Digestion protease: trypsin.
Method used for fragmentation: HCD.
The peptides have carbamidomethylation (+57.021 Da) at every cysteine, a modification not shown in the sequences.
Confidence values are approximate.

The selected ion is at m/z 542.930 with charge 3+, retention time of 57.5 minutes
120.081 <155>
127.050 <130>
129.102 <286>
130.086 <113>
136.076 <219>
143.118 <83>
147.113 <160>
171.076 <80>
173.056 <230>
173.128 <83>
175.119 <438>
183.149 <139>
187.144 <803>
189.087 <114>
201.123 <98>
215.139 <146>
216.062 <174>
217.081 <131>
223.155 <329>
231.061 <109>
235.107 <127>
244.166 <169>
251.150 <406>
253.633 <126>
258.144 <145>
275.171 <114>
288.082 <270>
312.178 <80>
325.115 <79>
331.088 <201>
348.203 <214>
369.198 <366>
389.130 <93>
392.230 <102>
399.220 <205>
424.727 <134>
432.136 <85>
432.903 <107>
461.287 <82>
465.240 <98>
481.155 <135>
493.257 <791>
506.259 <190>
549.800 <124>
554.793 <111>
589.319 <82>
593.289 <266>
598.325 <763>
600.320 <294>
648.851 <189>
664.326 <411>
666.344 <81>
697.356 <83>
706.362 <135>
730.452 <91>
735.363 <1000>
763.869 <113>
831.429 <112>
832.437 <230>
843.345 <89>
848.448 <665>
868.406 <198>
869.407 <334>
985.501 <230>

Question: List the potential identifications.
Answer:
1) (carb)-GDDTPLHLAASHGHR (very high, 99%)

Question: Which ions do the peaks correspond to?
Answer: y1 at 175.119, internal-DT-28 at 189.087, b2 at 216.062, internal-DT at 217.081, internal-LH-28 at 223.155, internal-DD at 231.061, internal-LH at 251.150, y4^2 at 253.633, y2 at 312.178, b3 at 331.088, internal-PLH at 348.203, y3 at 369.198, y8^2 at 424.727, b4 at 432.136, y12^3 at 432.903, internal-PLHL at 461.287, y9^2 at 493.257, y4 at 506.259, y10^2 at 549.800, y11-18^2 at 589.319, y5 at 593.289, y11^2 at 598.325, y12^2 at 648.851, y6 at 664.326, y13-18^2 at 697.356, y13^2 at 706.362, y7 at 735.363, y14^2 at 763.869, y8-17 at 831.429, y8 at 848.448, y9 at 985.501